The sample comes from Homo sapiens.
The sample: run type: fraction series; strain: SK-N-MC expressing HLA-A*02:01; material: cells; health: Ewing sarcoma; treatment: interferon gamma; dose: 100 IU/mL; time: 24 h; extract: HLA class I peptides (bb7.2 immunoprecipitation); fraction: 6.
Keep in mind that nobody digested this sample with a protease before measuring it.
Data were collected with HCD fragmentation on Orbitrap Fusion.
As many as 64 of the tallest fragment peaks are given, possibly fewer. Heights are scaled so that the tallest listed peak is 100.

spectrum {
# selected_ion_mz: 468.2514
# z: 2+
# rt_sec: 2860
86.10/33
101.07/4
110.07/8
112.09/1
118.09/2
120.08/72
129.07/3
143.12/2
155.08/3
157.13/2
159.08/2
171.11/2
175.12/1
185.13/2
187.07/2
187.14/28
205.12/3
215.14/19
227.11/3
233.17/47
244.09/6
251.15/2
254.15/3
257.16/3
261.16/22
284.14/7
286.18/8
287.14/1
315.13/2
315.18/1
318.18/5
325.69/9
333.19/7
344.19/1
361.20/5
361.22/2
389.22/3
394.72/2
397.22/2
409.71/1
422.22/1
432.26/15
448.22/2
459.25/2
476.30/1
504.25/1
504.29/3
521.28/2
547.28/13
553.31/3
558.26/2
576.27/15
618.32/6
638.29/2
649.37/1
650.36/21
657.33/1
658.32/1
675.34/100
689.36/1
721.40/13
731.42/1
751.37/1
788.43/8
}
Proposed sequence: FLGADASRV
Confidence in the match: confident, 99%
Molecular formula: C41H66N12O13
Error: +1.1 ppm
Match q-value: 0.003
Taxon: Homo sapiens
Measured neutral mass: 934.488 Da
Order taken from the database: S7-R8
Fragment annotation:
mz,ion
86.10,imm. L/I
101.07,GA-CO internal
112.09,imm. R-NH3
118.09,y1
120.08,imm. F
129.07,GA internal
143.12,LG-CO internal
159.08,AS internal
171.11,LG internal
187.07,AD internal
233.17,a2
244.09,GAD internal
257.16,y2-NH3
261.16,b2
315.13,GADA internal
315.18,ASR internal
318.18,b3
344.19,y3-NH3
361.22,y3
389.22,b4
394.72,y8²⁺
409.71,b8²⁺
432.26,y4
459.25,precursor-H2O²⁺
504.25,b5
547.28,y5
618.32,y6
657.33,y7-H2O
658.32,y7-NH3
675.34,y7
788.43,y8
Probable co-eluting peptide: TLAPGVLHGA/2 at m/z 468.27, with b2 215.14, y3 284.14, b3 286.18, y4 397.22, y6 553.31, y7 650.36, y8 721.40